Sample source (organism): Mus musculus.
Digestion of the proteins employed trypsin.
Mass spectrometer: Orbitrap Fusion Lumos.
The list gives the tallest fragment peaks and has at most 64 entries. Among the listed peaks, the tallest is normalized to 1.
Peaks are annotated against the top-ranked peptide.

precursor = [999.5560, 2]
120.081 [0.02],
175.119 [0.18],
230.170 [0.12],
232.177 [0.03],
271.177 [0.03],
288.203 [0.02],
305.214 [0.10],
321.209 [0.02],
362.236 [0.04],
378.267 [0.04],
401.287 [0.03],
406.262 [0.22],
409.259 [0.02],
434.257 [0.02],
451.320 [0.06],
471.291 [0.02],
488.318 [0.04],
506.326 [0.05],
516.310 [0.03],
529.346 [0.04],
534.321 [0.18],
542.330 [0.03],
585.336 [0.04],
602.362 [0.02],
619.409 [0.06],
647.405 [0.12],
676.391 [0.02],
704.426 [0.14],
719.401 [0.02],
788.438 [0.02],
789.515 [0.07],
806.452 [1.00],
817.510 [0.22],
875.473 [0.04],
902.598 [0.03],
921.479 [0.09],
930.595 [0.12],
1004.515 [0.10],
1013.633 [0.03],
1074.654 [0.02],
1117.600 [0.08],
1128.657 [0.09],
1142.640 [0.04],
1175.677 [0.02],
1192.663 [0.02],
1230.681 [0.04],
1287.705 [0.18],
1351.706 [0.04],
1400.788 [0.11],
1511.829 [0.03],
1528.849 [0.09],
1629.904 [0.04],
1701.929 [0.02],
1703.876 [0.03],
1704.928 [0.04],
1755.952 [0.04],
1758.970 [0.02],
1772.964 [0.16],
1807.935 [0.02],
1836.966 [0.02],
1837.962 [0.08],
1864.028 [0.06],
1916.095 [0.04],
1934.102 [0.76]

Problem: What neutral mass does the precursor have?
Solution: 1997.097 Da = 2 × (m/z − 1.00728).

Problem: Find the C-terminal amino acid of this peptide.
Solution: R (arginine).

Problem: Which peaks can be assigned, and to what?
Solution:
y1: 175.119
y2: 288.203
y3: 401.287
y4: 488.318
y5: 602.362
y7: 806.452
y8: 921.479
y12: 1351.706
b1: 406.262
b2: 534.321
b3: 647.405
b4: 704.426
b5: 817.510
b6: 930.595
b8: 1192.663
y2-NH3: 271.177
y4-NH3: 471.291
y5-NH3: 585.336
y7-H2O: 788.438
y9-CH4SO: 1004.515
y10-CH4SO: 1117.600
y11-CH4SO: 1230.681
y12-CH4SO: 1287.705
y13-CH4SO: 1400.788
y14-CH4SO: 1528.849
b2-H2O: 516.310
b7-CH4SO: 1013.633
b8-CH4SO: 1128.657
a1: 378.267
a2: 506.326
a3: 619.409
a5: 789.515
a6: 902.598
imm. F: 120.081
cleaved tag: 305.214

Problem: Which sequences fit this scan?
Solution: (+304.21)-TQLGLLM(+15.99)DGFNSLLR
Probability correct: 99%
Competing matches: none found